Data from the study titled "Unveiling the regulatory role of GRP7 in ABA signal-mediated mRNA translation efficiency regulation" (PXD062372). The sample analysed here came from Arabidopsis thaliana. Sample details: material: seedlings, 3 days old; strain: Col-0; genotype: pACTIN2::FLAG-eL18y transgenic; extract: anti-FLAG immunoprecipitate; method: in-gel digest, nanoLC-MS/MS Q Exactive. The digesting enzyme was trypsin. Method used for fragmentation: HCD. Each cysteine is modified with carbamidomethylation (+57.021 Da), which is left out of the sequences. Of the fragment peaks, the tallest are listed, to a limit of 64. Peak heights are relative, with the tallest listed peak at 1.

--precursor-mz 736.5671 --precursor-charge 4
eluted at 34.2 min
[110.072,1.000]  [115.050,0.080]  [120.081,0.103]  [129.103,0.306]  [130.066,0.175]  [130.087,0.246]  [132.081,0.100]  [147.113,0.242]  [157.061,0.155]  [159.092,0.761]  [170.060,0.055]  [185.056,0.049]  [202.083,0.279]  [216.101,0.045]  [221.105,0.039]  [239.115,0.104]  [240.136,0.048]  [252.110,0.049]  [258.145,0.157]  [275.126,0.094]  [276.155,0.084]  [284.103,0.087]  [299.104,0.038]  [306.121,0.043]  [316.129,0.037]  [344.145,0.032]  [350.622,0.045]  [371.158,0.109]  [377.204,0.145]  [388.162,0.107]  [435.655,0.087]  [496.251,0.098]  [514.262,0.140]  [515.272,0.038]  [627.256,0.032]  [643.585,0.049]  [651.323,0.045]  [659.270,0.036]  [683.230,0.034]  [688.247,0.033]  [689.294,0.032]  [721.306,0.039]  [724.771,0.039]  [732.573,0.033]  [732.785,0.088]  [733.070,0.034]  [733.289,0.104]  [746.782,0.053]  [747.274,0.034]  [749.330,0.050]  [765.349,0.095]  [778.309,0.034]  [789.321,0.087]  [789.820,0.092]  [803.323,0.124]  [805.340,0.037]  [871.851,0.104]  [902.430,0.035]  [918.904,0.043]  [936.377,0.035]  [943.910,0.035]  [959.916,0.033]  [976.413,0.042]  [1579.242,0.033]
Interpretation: SNWEAGNTFTCSVLHEGLHNHHTEK plus a potassium ion in place of a proton (+37.956 Da), site not determined
Match confidence: 0.90
Neutral mass: 2942.239 Da
Ion assignments: 147.113 [y(1)], 276.155 [y(2)], 377.204 [y(3)], 514.262 [y(4)], 651.323 [y(5)], 902.430 [y(7)], 202.083 [b(2)], 388.162 [b(3)], 871.851 [b(15)++], 936.377 [b(16)++], 129.103 [y(1)-H2O], 130.087 [y(1)-NH3], 258.145 [y(2)-H2O], 496.251 [y(4)-H2O], 185.056 [b(2)-NH3], 221.105 [internal-HT-H2O], 239.115 [internal-HT], 252.110 [internal-HN], 275.126 [internal-HH], 110.072 [imm(H)], 120.081 [imm(F)], 159.092 [imm(W)]